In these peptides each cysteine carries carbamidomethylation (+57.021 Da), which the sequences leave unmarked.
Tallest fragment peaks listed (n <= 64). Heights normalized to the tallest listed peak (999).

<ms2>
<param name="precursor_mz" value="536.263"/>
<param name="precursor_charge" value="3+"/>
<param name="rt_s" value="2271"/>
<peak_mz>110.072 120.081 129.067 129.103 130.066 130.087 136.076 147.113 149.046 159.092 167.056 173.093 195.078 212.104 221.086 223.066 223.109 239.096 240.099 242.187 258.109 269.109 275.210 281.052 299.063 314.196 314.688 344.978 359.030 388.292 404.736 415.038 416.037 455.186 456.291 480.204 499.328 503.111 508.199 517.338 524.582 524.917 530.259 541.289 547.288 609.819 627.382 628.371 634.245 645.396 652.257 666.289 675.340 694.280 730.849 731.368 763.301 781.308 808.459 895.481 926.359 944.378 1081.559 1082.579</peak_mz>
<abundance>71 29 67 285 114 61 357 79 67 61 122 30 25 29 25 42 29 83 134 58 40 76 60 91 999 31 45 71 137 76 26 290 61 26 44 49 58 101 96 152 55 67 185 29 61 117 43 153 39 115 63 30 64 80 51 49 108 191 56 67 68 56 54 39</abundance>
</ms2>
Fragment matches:
  147.113 y1 +K
  275.210 y2 +K
  388.292 y3 +L
  517.338 y4 +E
  645.396 y5 +Q
  808.459 y6 +Y
  404.736 y6++
  895.481 y7 +S
  1081.559 y8 +W
  541.289 y8++
  609.819 y9++ +H
  675.340 y10++ +M
  258.109 b2 +EQ
  129.103 y1-H2O
  130.087 y1-NH3
  499.328 y4-H2O
  627.382 y5-H2O
  628.371 y5-NH3
  314.196 y5-H2O++
  314.688 y5-NH3++
  240.099 b2-H2O
  508.199 b4-H2O
  694.280 b5-H2O
  781.308 b6-H2O
  944.378 b7-H2O
  530.259 precursor-H2O+++
  242.187 int. LK
  269.109 int. MH
  455.186 int. MHW
  110.072 H immonium
  136.076 Y immonium
  159.092 W immonium
First choice: EQMHWSYQELKK
Reliability: 99%
PTMs: none
Molecular formula: C72H107N19O21S
Monoisotopic mass: 1605.7610 Da
Matched intensity: 49%
Measured neutral mass: 1605.767 Da

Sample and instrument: Origin (species): Homo sapiens. The peptide ions were fragmented by HCD.